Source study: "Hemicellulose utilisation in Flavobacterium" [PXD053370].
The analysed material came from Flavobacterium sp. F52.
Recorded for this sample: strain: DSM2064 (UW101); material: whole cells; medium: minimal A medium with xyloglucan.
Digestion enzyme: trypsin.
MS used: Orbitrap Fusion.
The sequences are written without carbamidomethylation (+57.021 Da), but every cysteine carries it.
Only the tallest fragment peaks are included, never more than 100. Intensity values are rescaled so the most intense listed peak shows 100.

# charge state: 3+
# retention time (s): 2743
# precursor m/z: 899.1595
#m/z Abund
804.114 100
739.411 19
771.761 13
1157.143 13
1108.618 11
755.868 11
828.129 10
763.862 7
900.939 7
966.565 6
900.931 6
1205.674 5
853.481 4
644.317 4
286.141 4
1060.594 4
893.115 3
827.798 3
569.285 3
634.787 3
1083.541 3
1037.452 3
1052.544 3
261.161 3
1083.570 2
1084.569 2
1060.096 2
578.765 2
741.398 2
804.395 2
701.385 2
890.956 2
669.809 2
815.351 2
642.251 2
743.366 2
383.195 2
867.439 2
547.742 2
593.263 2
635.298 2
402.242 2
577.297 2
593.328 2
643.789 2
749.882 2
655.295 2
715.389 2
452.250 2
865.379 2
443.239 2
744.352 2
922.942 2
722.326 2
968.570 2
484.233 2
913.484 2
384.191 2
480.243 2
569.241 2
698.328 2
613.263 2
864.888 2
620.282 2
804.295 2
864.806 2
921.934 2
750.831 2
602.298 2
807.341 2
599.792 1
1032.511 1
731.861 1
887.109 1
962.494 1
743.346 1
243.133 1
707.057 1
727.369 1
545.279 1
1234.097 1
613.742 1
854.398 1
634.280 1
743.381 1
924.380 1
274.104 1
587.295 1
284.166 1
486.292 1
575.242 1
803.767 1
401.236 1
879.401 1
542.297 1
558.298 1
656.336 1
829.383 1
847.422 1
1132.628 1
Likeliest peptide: DVAPPPPPAGPTQEELLTQIRDLLK [60%]; else anything else [40%]
Observed mass: 2694.457 Da
Interpreted peaks:
| m/z | ion |
|---|---|
| 286.14 | b3 |
| 383.20 | b4 |
| 452.25 | a5 |
| 480.24 | b5 |
| 577.30 | b6 |
| 656.34 | b7-H2O |
| 804.11 | y22+++ |
| 827.80 | y23+++ |
| 1060.10 | y19++ |
| 1060.59 | y19++ 13C |
| 1108.62 | y20++ |
| 1157.14 | y21++ |
| 1205.67 | y22++ |
Probably co-isolated: IEADNHDELFTASGEVLLFEGFLK, 3+, precursor 898.78. Ions: b2 243.13, y5 593.33, y7 853.48, y8 966.57, b9 1037.45